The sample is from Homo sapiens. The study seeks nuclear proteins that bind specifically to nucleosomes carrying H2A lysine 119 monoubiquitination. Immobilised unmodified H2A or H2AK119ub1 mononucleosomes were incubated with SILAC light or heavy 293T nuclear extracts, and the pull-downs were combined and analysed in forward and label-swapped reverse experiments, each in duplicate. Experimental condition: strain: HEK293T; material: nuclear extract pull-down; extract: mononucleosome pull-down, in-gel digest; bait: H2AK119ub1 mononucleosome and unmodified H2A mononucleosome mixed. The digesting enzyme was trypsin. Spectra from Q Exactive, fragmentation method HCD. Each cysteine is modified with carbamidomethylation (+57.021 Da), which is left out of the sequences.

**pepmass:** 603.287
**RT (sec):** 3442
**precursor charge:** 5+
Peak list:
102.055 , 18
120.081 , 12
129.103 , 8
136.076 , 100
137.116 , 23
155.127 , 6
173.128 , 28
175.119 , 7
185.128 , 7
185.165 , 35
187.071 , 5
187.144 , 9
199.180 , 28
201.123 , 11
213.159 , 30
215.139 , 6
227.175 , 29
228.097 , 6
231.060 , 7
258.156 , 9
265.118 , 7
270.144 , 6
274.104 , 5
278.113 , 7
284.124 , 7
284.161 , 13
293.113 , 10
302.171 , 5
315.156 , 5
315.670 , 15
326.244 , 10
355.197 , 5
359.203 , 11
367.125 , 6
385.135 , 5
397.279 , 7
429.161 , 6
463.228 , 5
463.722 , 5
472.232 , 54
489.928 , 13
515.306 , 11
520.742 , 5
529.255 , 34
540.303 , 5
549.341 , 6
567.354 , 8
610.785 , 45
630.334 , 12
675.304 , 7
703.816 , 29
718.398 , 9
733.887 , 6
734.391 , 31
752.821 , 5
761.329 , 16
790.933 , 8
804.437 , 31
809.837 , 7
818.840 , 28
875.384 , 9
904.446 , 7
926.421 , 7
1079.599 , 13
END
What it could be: {"LVIASTLYEDGTLDDGEYNPTDDRPSR": "99%"}
Elemental formula: C128H198N34O50
Monoisotopic mass: 3011.3996 Da
Intensity explained: 67%
Backbone bonds with an ion: 15 of 26
Protein: DNA-directed RNA polymerases I, II, and III subunit RPABC3 (POLR2H, P52434)
Location: 58-84
Order not fixed by the main ion series: L1-V2, S5-T12, P20-D22, P25-S26
Assigned peaks:
imm(E) 102.055
imm(Y) 136.076
y1 175.119
int IA 185.128
a2 185.165
int GE 187.071
int TL-CO 187.144
b2 213.159
int TL 215.139
int DD 231.060
y4²⁺ 258.156
int YE-CO 265.118
int DGT 274.104
int YN 278.113
int STL-H2O 284.161
int YE 293.113
int STL 302.171
y8³⁺ 315.156
y5²⁺ 315.670
b3 326.244
y3 359.203
b4 397.279
int PTDD 429.161
y8-H2O²⁺ 463.228
y8-NH3²⁺ 463.722
y8²⁺ 472.232
y4 515.306
y9-NH3²⁺ 520.742
y9²⁺ 529.255
b6-H2O 567.354
y10²⁺ 610.785
y5 630.334
y11²⁺ 675.304
y12²⁺ 703.816
y13-NH3²⁺ 752.821
y13²⁺ 761.329
y14-H2O²⁺ 809.837
y14²⁺ 818.840
y15²⁺ 875.384
y8-NH3 926.421